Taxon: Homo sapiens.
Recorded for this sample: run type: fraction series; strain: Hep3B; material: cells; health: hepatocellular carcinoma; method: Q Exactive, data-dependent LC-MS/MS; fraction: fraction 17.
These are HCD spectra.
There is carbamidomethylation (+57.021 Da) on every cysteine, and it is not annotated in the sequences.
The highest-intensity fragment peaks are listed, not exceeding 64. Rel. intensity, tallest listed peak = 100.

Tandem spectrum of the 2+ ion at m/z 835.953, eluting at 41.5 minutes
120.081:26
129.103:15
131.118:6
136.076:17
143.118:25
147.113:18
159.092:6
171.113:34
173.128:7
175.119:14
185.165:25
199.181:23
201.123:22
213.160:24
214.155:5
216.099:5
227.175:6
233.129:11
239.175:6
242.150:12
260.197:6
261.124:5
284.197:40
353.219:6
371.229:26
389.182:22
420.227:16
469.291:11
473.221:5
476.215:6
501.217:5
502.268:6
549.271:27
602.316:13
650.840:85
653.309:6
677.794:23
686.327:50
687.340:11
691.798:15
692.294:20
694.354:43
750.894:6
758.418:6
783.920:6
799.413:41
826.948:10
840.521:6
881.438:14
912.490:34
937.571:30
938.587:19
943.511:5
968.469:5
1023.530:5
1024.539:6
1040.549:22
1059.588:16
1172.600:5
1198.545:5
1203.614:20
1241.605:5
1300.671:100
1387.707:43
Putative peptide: GLLSPYQILHECLK, probability 0.99
PTMs: only the fixed ones | Chemical formula: C76H123N19O21S | Calculated mass: 1669.8862 Da | Bond coverage: 12 of 13 | From protein: Microprocessor complex subunit DGCR8 (DGCR8, Q8WYQ5) | Organism: Homo sapiens | Neutral mass: 1669.891 Da | Order not fixed by the main ion series: G1-L2
Peak identities:
129.103 → y1-H2O
136.076 → imm(Y)
143.118 → a2
147.113 → y1
171.113 → b2
173.128 → internal LS-CO
199.181 → internal LL-CO
201.123 → internal LS
214.155 → internal QI-CO
227.175 → internal LL
233.129 → internal PY-CO
242.150 → internal QI
260.197 → y2
261.124 → internal PY
284.197 → b3
353.219 → b4-H2O
371.229 → b4
389.182 → internal PYQ
420.227 → y3
476.215 → internal SPYQ
502.268 → internal PYQI
549.271 → y4
602.316 → y9++
650.840 → y10++
686.327 → y5
694.354 → y11++
750.894 → y12++
799.413 → y6
826.948 → prec-H2O++
912.490 → y7
1023.530 → y8-NH3
1024.539 → y8-NH3 isotope
1040.549 → y8
1203.614 → y9
1300.671 → y10
1387.707 → y11